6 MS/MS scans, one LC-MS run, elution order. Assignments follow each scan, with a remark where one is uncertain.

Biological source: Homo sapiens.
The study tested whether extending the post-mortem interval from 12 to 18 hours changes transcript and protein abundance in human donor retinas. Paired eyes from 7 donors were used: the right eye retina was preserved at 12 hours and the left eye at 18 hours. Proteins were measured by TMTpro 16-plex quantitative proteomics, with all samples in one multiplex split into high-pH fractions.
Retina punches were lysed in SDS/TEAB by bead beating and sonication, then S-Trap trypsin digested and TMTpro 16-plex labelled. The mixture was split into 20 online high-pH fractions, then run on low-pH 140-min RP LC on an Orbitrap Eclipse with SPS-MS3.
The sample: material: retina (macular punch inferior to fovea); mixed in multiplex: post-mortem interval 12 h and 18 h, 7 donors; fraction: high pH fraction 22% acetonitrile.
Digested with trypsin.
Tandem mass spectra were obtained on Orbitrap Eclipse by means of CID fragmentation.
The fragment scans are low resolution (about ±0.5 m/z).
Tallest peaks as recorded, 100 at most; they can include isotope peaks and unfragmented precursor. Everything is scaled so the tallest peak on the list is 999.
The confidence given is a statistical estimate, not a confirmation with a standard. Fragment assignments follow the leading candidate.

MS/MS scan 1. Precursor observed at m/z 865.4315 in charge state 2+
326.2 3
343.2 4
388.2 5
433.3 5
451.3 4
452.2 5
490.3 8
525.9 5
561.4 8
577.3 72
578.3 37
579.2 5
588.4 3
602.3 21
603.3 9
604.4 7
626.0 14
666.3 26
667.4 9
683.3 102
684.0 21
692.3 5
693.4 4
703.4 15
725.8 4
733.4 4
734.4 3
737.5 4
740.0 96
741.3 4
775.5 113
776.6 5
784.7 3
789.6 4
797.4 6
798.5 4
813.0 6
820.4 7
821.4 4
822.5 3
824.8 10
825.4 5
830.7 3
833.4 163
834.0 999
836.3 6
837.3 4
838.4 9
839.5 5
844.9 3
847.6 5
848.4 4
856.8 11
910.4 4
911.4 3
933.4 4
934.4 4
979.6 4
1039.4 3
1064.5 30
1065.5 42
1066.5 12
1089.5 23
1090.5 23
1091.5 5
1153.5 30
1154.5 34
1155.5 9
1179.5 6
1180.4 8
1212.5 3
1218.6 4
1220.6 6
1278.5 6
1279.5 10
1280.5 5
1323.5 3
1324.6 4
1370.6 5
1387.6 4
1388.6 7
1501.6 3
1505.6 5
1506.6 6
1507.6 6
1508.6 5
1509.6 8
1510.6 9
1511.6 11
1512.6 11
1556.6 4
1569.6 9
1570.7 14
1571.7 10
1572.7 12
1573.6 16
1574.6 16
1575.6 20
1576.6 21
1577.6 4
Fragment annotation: y5 at 577.3; y9 at 1064.5; b3 +(tmtpro)-M(ox)VD at 666.3; b7 at 1153.5; y5 13C at 578.3; b3 13C at 667.4
Possible sequences:
1. (tmtpro)-M(ox)VDMLQDSFPAR, 0.60

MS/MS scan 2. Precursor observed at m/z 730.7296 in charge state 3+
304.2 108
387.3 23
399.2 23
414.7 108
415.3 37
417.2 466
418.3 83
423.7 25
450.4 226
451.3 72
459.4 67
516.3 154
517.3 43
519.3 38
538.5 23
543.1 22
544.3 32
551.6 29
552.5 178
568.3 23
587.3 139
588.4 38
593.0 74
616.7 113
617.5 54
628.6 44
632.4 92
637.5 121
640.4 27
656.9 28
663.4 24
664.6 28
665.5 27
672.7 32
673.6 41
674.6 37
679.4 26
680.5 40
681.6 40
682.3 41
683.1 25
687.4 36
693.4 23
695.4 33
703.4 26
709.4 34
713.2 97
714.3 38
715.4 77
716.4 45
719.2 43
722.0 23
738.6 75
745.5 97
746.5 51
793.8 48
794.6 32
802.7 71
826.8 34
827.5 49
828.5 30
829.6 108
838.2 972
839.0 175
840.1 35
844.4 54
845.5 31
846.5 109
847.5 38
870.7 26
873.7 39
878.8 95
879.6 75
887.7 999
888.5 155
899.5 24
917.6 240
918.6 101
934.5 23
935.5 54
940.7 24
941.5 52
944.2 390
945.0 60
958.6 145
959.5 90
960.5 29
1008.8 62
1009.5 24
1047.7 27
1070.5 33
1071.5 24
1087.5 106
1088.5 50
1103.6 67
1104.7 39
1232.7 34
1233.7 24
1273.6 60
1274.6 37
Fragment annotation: y2 +ER at 304.2; y3 +I at 417.2; y4 +V at 516.3; y5 +A at 587.3; y6 +Q at 715.4; y7 +E at 844.4; y8 +N at 958.6; y9 +E at 1087.5; y9++ at 544.3; y10 +W at 1273.6; y10++ at 637.5; b2 +(tmtpro)-DV at 519.3; b3 +L at 632.4; b4 +L at 745.5; b5 +T at 846.5; b6 +A at 917.6; b7 +W at 1103.6; b7++ at 552.5; b8 +E at 1232.7; b8++ at 616.7; b12++ at 838.2; b13++ +V at 887.7; b14++ +I at 944.2; y3-H2O at 399.2; b6-H2O at 899.5; y3 13C at 418.3; y4 13C at 517.3; y5 13C at 588.4; y6 13C at 716.4; b4 13C at 746.5; y7 13C at 845.5; b5 13C at 847.5; b6 13C at 918.6; y8 13C at 959.5; y9 13C at 1088.5; b7 13C at 1104.7; b8 13C at 1233.7; y10 13C at 1274.6
Possible sequences:
1. (tmtpro)-DVLLTAWENEQAVIER, 0.99
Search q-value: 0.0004; Protein: DNA repair protein complementing XP-C cells (XPC, Q01831); Residues: 819-834; Organism: Homo sapiens

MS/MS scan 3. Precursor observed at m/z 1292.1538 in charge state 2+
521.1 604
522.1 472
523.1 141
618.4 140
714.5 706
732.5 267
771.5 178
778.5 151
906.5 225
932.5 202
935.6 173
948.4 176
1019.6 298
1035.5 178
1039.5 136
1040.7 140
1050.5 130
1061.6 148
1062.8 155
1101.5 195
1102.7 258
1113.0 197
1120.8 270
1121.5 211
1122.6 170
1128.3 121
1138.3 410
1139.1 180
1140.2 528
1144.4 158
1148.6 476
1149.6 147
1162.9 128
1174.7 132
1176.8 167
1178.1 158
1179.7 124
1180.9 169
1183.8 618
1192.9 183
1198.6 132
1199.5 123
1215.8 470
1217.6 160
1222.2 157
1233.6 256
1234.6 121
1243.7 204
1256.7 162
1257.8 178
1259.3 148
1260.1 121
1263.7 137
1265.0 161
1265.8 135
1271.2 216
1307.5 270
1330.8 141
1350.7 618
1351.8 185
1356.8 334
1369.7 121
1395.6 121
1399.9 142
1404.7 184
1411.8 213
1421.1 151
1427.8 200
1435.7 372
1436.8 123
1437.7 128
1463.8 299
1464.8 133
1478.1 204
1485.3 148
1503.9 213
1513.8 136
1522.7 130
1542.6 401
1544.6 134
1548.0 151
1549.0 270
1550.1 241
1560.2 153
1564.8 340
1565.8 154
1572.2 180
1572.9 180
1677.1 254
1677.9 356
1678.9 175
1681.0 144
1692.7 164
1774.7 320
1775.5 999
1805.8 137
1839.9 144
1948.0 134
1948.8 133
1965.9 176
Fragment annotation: y7 at 906.5; y8 +E at 1035.5; y9 +L at 1148.6; y10 +D at 1263.7; y11 +S at 1350.7; y12 +I at 1463.8; y12++ at 732.5; y13 +T at 1564.8; y14 +Q at 1692.7; y15 +L at 1805.8; y16 +C(cam) at 1965.9; b3 +(tmtpro)-IAE at 618.4; b4 +C(cam) at 778.5; b6 +LQ at 1019.6; b7 +T at 1120.8; b8 +I at 1233.6; b10 +SD at 1435.7; b11 +L at 1549.0; b12 +E at 1677.9; y16-H2O at 1948.0; b7-H2O at 1102.7; b8-H2O at 1215.8; y9 13C at 1149.6; b8 13C at 1234.6; y11 13C at 1351.8; b10 13C at 1436.8; y12 13C at 1464.8; b11 13C at 1550.1; y13 13C at 1565.8; b12 13C at 1678.9; y16-H2O 13C at 1948.8
Possible sequences:
1. (tmtpro)-IAEC(cam)LQTISDLETEC(cam)LDLR, 0.99
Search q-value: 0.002; Protein: Autophagy-related protein 16-1 (ATG16L1, Q676U5); Residues: 131-149; Organism: Homo sapiens

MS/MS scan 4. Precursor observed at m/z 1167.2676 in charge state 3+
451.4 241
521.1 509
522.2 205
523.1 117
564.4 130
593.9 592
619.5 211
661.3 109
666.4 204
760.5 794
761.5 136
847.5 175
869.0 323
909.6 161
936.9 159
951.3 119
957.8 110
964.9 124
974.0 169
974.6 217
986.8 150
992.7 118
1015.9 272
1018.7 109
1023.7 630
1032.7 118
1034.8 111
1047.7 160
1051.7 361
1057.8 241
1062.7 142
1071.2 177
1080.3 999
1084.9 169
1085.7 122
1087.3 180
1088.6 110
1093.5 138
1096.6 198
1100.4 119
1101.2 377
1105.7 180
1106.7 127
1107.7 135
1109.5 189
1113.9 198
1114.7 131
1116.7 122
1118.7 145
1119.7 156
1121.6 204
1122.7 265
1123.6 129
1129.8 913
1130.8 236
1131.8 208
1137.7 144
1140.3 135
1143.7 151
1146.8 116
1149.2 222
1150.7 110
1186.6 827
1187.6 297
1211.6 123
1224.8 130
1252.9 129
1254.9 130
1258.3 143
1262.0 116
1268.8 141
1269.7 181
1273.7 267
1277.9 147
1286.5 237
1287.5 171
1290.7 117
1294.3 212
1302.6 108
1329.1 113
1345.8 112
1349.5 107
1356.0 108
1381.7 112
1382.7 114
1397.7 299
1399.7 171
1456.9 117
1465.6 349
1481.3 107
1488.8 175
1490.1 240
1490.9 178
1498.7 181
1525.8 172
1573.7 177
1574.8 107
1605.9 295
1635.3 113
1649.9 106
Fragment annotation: y1 +K(tmtpro) at 451.4; y3 +PA at 619.5; y6 +DEE at 992.7; y8 +PP at 1186.6; y8++ at 593.9; y9 +S at 1273.7; y17++ at 1105.7; b3 +(tmtpro)-FTL at 666.4; b7 at 1062.7; b9 +DI at 1290.7; b12 +DSI at 1605.9; b16++ at 1057.8; b20++ at 1254.9; b24++ at 1490.1; y8 13C at 1187.6
Possible sequences:
1. (tmtpro)-FTLPGEIDIDSISYEELSPPDEEPAK(tmtpro), 0.90
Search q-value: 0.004; Protein: NBAS subunit of NRZ tethering complex (NBAS, A2RRP1); Residues: 627-652; Organism: Homo sapiens

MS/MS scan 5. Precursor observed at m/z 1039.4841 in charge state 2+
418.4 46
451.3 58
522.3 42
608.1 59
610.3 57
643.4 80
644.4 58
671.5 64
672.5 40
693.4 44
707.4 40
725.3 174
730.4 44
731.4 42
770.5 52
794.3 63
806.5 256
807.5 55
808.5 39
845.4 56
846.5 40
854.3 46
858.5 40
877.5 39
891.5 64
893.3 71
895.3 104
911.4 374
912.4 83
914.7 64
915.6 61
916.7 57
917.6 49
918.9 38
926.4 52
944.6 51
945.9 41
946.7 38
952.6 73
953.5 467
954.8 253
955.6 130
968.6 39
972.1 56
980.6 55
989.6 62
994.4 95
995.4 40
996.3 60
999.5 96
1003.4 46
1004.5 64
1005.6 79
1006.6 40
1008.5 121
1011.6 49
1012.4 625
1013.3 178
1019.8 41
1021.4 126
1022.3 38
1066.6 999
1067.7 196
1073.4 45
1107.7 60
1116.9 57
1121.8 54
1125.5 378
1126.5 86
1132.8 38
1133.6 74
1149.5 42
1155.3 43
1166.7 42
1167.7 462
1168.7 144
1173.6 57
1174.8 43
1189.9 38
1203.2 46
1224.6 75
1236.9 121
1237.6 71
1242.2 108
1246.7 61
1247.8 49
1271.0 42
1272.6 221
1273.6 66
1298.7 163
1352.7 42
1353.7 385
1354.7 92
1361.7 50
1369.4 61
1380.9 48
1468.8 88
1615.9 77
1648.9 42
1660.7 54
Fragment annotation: y5 at 610.3; y6 +D at 725.3; y7 +E at 854.3; y8 +G at 911.4; y9 +T at 1012.4; y10 +I at 1125.5; y11 +F at 1272.6; y14 +C(cam)DL at 1660.7; b1 +(tmtpro)-L at 418.4; b3 +C(cam)D at 693.4; b4 +L at 806.5; b5 +F at 953.5; b6 +I at 1066.6; b7 +T at 1167.7; b8 +G at 1224.6; b9 +E at 1353.7; b10 +D at 1468.8; b11 +F at 1615.9; y8-H2O at 893.3; y9-H2O at 994.4; b4 13C at 807.5; y8 13C at 912.4; y9-H2O 13C at 995.4; y9 13C at 1013.3; b6 13C at 1067.7; y10 13C at 1126.5; b7 13C at 1168.7; y11 13C at 1273.6; b9 13C at 1354.7
Possible sequences:
1. (tmtpro)-LC(cam)DLFITGEDFDDDV, 0.99
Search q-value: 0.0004; Protein: MRN complex-interacting protein (MRNIP, Q6NTE8); Residues: 329-343; Organism: Homo sapiens

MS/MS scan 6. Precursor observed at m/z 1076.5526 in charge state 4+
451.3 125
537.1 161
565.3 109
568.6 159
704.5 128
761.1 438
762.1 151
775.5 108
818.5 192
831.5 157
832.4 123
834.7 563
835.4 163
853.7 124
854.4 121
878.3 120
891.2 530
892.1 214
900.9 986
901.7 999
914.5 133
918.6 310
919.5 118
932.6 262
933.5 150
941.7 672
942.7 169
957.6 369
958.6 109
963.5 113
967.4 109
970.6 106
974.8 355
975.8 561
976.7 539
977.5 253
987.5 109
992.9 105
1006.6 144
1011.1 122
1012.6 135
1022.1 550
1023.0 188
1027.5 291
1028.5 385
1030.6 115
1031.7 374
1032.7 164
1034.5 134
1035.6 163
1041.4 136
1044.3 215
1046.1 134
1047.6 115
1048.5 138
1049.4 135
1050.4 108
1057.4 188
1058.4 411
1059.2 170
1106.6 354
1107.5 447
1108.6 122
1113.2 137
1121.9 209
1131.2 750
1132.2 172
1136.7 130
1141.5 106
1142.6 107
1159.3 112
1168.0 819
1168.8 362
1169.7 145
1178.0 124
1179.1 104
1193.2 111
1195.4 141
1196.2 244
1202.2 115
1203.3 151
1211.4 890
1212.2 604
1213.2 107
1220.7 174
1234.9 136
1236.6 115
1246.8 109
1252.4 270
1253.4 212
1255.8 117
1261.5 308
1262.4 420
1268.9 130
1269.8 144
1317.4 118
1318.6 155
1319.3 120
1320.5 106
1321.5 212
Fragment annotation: y1 +K(tmtpro) at 451.3; y2 +N at 565.3; y5 +YEI at 970.6; y11++ at 957.6; y16++ at 1234.9; b14++ at 1031.7; b16++ +QA at 1131.2
Possible sequences:
1. (tmtpro)-EPWEC(cam)EEEELAEILQAELPDADK(tmtpro)YEINK(tmtpro), 0.90
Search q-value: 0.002; Protein: Rod cGMP-specific 3',5'-cyclic phosphodiesterase subunit alpha (PDE6A, P16499); Residues: 478-505; Organism: Homo sapiens